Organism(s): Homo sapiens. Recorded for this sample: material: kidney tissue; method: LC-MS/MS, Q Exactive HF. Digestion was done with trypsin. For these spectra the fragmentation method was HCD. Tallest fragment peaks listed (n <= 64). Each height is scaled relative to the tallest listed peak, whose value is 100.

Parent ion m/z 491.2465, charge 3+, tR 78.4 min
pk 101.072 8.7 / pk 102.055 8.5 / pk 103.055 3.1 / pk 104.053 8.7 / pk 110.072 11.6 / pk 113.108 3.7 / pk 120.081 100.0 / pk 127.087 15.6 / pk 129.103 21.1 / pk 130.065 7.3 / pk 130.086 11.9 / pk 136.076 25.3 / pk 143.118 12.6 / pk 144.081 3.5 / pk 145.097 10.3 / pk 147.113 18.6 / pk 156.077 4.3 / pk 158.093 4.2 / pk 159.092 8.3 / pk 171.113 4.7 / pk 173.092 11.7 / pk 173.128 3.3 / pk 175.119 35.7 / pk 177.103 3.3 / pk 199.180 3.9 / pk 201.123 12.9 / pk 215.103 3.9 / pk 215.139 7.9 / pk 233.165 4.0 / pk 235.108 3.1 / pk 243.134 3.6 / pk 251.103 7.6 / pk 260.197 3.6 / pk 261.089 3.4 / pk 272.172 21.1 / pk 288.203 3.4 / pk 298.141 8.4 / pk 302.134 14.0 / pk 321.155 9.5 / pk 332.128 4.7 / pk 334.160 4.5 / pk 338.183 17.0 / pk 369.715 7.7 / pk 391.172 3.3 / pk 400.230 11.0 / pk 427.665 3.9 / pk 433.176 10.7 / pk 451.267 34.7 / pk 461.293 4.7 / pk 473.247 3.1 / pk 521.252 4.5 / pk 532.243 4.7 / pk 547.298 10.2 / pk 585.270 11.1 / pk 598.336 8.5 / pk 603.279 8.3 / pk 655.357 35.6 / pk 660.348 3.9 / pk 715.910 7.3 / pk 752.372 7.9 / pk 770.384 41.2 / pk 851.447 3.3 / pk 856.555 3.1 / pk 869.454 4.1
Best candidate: TAEMVAVN[Deamidated]GFLYR, probability 0.99
Mods: deamidation on N8
Precursor mass error: -0.0 ppm
Source protein: Kelch domain-containing protein 7A (KLHDC7A, Q5VTJ3)
Residues: 669-681
Organism: Homo sapiens
Precursor neutral mass: 1470.718 Da
Order taken from the database: T1-A2
Fragment matches: immonium F at 120.081, y6 at 770.384, y1 at 175.119, y5 at 655.357, y3 at 451.267, immonium Y at 136.076, y2 at 338.183, b3 at 302.134, internal VA-CO at 143.118, b2 at 173.092, b6-H2O at 585.270, b4 at 433.176, a2 at 145.097, y2-NH3 at 321.155, immonium M at 104.053, y4 at 598.336, immonium E at 102.055, b6 at 603.279, internal VA at 171.113, b5 at 532.243, internal AEM at 332.128, y1-NH3 at 158.093, y7 at 869.454, internal VN[Deamidated] at 215.103, internal EM at 261.089